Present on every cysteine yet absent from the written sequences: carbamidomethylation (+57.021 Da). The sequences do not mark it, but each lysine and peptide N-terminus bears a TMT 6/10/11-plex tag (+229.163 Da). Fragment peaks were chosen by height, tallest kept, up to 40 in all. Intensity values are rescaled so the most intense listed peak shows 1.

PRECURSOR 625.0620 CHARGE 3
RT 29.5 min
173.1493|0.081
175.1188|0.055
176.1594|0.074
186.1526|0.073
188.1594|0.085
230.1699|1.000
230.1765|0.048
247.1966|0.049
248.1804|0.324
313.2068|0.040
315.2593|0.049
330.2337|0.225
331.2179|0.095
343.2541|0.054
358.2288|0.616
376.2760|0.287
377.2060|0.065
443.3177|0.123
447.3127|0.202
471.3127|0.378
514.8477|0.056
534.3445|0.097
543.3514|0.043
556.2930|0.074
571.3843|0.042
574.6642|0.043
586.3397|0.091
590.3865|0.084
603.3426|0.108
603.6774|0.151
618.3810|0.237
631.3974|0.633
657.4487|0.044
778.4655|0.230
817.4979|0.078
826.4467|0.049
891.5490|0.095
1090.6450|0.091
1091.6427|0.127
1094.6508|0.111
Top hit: IQDKLPTATAK
Reliability: confident, 99%
PTMs: only the fixed ones
Intensity explained: 35%
Cleavages seen: 6 of 10
Species: Rattus norvegicus
Annotated peaks:
230.1699: tag ion
471.3127: b2
376.2760: y1
447.3127: y2
443.3177: a2
586.3397: b3
817.4979: y6
343.2541: b1
315.2593: a1

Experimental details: Sample source (organism): Rattus norvegicus. Sample details: material: whole brain. Protease: trypsin. Mass spectrometer: Orbitrap Fusion. Fragmentation method: HCD.